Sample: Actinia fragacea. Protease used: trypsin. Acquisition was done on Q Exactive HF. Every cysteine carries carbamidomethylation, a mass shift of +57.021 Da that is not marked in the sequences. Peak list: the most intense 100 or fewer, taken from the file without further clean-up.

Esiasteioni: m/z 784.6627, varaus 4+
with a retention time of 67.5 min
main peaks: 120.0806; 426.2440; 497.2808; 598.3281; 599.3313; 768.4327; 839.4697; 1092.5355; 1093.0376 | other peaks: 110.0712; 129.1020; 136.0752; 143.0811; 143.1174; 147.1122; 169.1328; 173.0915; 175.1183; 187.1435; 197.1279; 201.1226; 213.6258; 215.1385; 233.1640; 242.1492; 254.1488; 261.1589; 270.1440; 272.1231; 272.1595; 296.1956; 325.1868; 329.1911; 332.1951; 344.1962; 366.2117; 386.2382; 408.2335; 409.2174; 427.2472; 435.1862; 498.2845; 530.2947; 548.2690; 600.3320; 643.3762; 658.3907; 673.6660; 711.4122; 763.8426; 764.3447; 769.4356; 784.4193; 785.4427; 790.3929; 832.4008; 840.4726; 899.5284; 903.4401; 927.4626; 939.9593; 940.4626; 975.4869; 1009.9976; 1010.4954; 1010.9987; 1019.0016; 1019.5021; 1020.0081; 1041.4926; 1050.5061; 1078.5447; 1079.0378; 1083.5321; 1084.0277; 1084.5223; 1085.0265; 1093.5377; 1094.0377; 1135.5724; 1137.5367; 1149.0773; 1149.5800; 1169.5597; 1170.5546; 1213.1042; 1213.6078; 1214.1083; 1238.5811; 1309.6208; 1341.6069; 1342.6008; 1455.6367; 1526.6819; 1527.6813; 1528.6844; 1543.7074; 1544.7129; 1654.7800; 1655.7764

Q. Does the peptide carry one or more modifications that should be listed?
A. None to report.

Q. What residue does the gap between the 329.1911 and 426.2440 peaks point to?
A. The distance between the peaks is 97.0529, which fits the residue mass of proline (P), 97.0528.

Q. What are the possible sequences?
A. {"AAEYLLEHNQGDNAKPVVSFIAGITAPPGR": 0.99}

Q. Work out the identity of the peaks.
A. 426.2440 -> y4; 598.3281 -> y6; 497.2808 -> y5; 768.4327 -> y8; 120.0806 -> imm F; 1092.5355 -> b20^2; 1093.0376 -> b20^2 M+1; 599.3313 -> y6 M+1; 839.4697 -> y9; 1526.6819 -> b14; 1093.5377 -> b20^2 M+2; 1009.9976 -> b19-H2O^2; 769.4356 -> y8 M+1; 427.2472 -> y4 M+1; 1010.4954 -> b19-H2O^2 M+1; 1213.6078 -> b23^2 M+1; 1019.0016 -> b19^2; 197.1279 -> PV internal; 213.6258 -> y4^2; 1084.0277 -> b20-NH3^2; 1214.1083 -> b23^2 M+2; 1019.5021 -> b19^2 M+1; 1213.1042 -> b23^2; 409.2174 -> y4-NH3; 498.2845 -> y5 M+1; 711.4122 -> y7; 233.1640 -> FI-CO internal; 296.1956 -> PVV internal; 1010.9987 -> b19-H2O^2 M+2; 1527.6813 -> b14 M+1; 1084.5223 -> b20-NH3^2 M+1; 840.4726 -> y9 M+1; 1149.0773 -> b21^2; 261.1589 -> FI internal; 143.0811 -> b2; 1341.6069 -> b12; 136.0752 -> imm Y; 1083.5321 -> b20-H2O^2; 175.1183 -> y1; 254.1488 -> GIT-H2O internal; 1169.5597 -> b10; 215.1385 -> IT internal; 548.2690 -> b5; 329.1911 -> y3; 1149.5800 -> b21^2 M+1; 1020.0081 -> b19^2 M+2; 169.1328 -> PV-CO internal; 1654.7800 -> b15; 1528.6844 -> b14 M+2; 1455.6367 -> b13; 975.4869 -> b18^2; 272.1231 -> b3; 1041.4926 -> b9; 408.2335 -> y4-H2O; 1342.6008 -> b12 M+1; 1094.0377 -> b20^2 M+3; 790.3929 -> b7; 764.3447 -> b14^2 M+1; 173.0915 -> TA internal; 435.1862 -> b4; 1170.5546 -> b10 M+1; 270.1440 -> TAP internal; 600.3320 -> y6 M+2; 110.0712 -> imm H; 1655.7764 -> b15 M+1; 332.1951 -> FIA internal; 272.1595 -> GIT internal; 763.8426 -> b14^2; 643.3762 -> PVVSFI internal; 1085.0265 -> b20-NH3^2 M+2; 242.1492 -> IAG internal; 530.2947 -> PVVSF internal; 187.1435 -> IT-CO internal

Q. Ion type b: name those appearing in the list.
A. b2, b3, b4, b5, b7, b9, b10, b12, b13, b14, b15, b18, b19, b20, b21 and b23.

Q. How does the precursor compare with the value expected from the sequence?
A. The expected m/z is 784.6610, making the error +2.2 ppm.

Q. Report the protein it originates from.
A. Succinate--CoA ligase [ADP/GDP-forming] subunit alpha, mitochondrial (LOC116307395, A0A6P8J9G9, Actinia tenebrosa), residues 250 to 279.

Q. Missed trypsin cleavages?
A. No missed cleavages.